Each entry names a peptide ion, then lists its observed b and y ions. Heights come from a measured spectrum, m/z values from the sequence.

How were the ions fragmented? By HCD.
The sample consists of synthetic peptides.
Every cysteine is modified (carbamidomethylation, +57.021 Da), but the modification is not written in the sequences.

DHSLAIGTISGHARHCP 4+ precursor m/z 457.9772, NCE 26
116.071 16 y1
253.093 12 b2
276.101 5 y2
340.125 6 b3
345.503 4 y9(3+)
398.203 3 b8(2+)
417.693 9 y7(2+)
453.209 22 b4
461.209 54 y8(2+)
517.751 28 y9(2+)
524.246 100 b5
568.275 19 y10(2+)
571.946 3 b16(3+)
571.958 3 y16(3+)
596.786 83 y11(2+)
637.330 12 b6
640.298 4 y5
653.328 5 y12(2+)
694.352 7 b7
795.400 3 b8
921.411 4 y8

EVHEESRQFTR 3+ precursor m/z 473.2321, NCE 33
175.119 13 y1
229.118 1 b2
276.167 4 y2
354.201 1 y5(2+)
366.177 5 b3
397.717 37 y6(2+)
423.235 7 y3
462.238 31 y7(2+)
495.220 1 b4
526.760 100 y8(2+)
551.294 8 y4
595.289 89 y9(2+)
622.289 1 b10(2+)
624.262 1 b5
644.823 5 y10(2+)
794.427 1 y6
1052.512 1 y8

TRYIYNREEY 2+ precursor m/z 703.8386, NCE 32
182.081 26 y1
258.156 32 b2
311.124 2 y2
406.208 2 b6(2+)
421.219 9 b3
484.259 33 b7(2+)
534.303 25 b4
548.780 27 b8(2+)
596.267 11 y4
613.302 62 b9(2+)
653.315 20 y9(2+)
697.367 28 b5
710.310 30 y5
811.410 23 b6
873.374 69 y6
986.458 63 y7
1149.521 100 y8

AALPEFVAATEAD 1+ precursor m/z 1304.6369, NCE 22
435.172 1 y4
482.261 2 b5
506.209 1 y5
577.246 7 y6
629.329 17 b6
676.315 11 y7
728.398 85 b7
799.435 72 b8
823.383 11 y8
870.472 100 b9
952.426 1 y9
971.520 56 b10
1049.479 61 y10
1100.562 51 b11
1162.563 14 y11
1171.599 67 b12

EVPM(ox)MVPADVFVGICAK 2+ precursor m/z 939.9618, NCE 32
147.113 3 y1
229.118 2 b2
378.181 12 y3
491.265 2 y4
548.286 21 y5
604.247 2 b5
647.354 12 y6
703.315 2 b6
794.423 17 y7
825.906 8 y15(2+)
893.491 7 y8
1008.518 5 y9
1079.555 1 y10
1176.608 100 y11
1275.677 7 y12
1406.717 9 y13

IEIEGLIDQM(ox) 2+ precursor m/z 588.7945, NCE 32
166.053 100 y1
243.134 82 b2
294.112 28 y2
356.218 18 b3
409.139 34 y3
485.261 6 b4
522.223 18 y4
542.282 43 b5
655.366 23 b6
692.328 4 y6

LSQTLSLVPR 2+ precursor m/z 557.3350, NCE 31
175.119 9 y1
201.123 16 b2
272.172 51 y2
286.182 1 y5(2+)
329.182 5 b3
342.724 1 y6(2+)
371.240 26 y3
393.248 1 y7(2+)
430.230 12 b4
457.277 3 y8(2+)
484.324 25 y4
500.793 1 y9(2+)
543.314 3 b5
571.356 100 y5
630.346 1 b6
684.440 51 y6
743.430 1 b7
785.488 67 y7
842.498 1 b8
913.547 18 y8
1000.579 15 y9